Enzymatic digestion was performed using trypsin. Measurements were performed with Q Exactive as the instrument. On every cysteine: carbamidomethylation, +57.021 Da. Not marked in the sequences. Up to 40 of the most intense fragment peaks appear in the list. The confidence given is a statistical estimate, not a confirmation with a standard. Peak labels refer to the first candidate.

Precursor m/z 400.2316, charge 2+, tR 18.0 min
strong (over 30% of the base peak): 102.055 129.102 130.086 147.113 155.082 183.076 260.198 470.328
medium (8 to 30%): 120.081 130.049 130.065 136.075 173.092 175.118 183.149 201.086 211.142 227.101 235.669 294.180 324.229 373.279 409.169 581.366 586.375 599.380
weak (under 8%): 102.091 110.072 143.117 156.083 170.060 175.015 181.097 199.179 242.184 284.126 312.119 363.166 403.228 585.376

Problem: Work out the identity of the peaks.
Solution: y1 = 147.113, y2 = 260.198, y3 = 373.279, y4 = 470.328, y4++ = 235.669, y5 = 599.380, b2 = 201.086, y1-H2O = 129.102, y1-NH3 = 130.086, y2-H2O = 242.184, y5-H2O = 581.366, b2-H2O = 183.076, b3-H2O = 312.119, b4-H2O = 409.169, a1 = 102.055, a2 = 173.092, int PL-CO = 183.149, int PL = 211.142, int EP = 227.101, int PLL = 324.229

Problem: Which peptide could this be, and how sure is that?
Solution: EAEPLLK
Estimated confidence: 0.99

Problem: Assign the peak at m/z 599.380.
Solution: The peak at m/z 599.380 comes from y5, that is, the last 5 residues (EPLLK), charge 1+.

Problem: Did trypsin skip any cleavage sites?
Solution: None were missed.

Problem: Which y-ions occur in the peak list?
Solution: y1, y2, y3, y4 and y5.